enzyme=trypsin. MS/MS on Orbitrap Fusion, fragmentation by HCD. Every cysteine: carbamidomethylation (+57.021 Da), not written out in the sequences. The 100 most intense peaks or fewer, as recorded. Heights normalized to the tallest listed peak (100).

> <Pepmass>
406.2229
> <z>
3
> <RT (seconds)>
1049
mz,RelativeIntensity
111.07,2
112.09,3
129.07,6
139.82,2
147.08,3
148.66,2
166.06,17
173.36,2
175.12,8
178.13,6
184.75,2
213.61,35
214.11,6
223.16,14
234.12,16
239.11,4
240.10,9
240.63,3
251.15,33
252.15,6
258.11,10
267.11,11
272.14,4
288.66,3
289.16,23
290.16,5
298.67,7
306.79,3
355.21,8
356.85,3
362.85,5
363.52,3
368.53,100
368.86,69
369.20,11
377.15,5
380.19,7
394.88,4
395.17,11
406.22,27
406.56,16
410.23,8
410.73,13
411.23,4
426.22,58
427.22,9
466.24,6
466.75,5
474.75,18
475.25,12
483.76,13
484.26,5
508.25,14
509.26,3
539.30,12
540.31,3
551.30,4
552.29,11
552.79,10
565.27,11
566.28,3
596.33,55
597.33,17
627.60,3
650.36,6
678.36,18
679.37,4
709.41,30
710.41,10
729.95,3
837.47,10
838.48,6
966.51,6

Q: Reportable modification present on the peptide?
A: No modification to report.

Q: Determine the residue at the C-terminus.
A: R, arginine.

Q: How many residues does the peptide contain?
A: Its length is 10 residues.

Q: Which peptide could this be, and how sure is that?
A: LHEQLGLHNR
Estimated confidence: very strong

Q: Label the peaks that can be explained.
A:
ion	m/z
Imm-R-NH3	112.09
y1	175.12
y3^2+	213.61
y3^2+ isotope	214.11
a2	223.16
internal HE-CO	239.11
internal EQ-H2O	240.10
b2	251.15
b2 isotope	252.15
internal EQ	258.11
internal HE	267.11
y2-NH3	272.14
y2	289.16
y2 isotope	290.16
y5^2+	298.67
y6^2+	355.21
y9^3+	368.53
y9^3+ isotope	368.86
y9^3+ 2nd isotope	369.20
internal HEQ-H2O	377.15
b3	380.19
internal HEQ	395.17
prec^3+	406.22
prec^3+ isotope	406.56
y7-NH3^2+	410.73
y7-NH3^2+ isotope	411.23
y3	426.22
y3 isotope	427.22
y8-H2O^2+	474.75
y8-H2O^2+ isotope	475.25
y8^2+	483.76
y8^2+ isotope	484.26
b4	508.25
b4 isotope	509.26
y4	539.30
y4 isotope	540.31
y9^2+	552.29
y9^2+ isotope	552.79
y5	596.33
y5 isotope	597.33
a6	650.36
b6	678.36
b6 isotope	679.37
y6	709.41
y6 isotope	710.41
y7	837.47
y8	966.51